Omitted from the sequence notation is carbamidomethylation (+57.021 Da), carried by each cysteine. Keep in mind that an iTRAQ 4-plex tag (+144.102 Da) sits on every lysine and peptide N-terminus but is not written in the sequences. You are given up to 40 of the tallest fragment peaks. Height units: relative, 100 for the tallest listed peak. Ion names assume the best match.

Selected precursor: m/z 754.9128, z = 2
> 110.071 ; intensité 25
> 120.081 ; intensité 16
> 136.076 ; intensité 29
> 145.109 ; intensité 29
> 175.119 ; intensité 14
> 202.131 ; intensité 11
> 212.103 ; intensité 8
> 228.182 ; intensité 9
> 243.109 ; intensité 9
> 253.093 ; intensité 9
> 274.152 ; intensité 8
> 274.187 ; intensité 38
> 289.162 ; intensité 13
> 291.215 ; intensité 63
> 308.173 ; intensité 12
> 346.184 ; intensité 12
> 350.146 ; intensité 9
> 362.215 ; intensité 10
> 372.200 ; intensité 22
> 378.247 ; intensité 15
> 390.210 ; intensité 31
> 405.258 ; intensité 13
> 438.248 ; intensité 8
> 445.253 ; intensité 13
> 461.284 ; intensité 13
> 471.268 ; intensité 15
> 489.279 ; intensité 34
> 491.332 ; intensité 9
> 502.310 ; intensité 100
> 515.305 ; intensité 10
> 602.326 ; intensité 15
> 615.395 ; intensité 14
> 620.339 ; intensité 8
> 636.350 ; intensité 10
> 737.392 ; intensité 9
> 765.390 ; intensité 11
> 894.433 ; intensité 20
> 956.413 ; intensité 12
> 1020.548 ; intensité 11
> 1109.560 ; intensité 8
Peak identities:
  120.081 Imm-F
  145.109 cleaved tag
  202.131 b(1)
  212.103 int(PN)
  274.187 y(1)-NH3
  289.162 b(2)
  291.215 y(1)
  362.215 a(3)
  372.200 b(3)-H2O
  390.210 b(3)
  405.258 y(2)
  461.284 a(4)
  471.268 b(4)-H2O
  489.279 b(4)
  502.310 y(3)
  602.326 y(9)-NH3++
  615.395 y(4)
  636.350 b(5)
  737.392 a(6)
  765.390 b(6)
  894.433 b(7)
  1020.548 y(7)
Assignment: GSTVFEELPNK
ID confidence: 99%
Calculated mass: 1507.8126 Da
Precursor error: -1.0 ppm
Bonds covered: 10 of 10
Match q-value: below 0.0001
Taxon: Mus musculus
Measured neutral mass: 1507.811 Da
Residues whose order the peaks leave open: none

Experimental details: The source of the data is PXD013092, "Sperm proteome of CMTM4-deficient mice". Source species: Mus musculus. Sample details: material: sperm; itraq mix: Cmtm4 knockout and wild type. Digestion protease: trypsin. MS instrument: Q Exactive.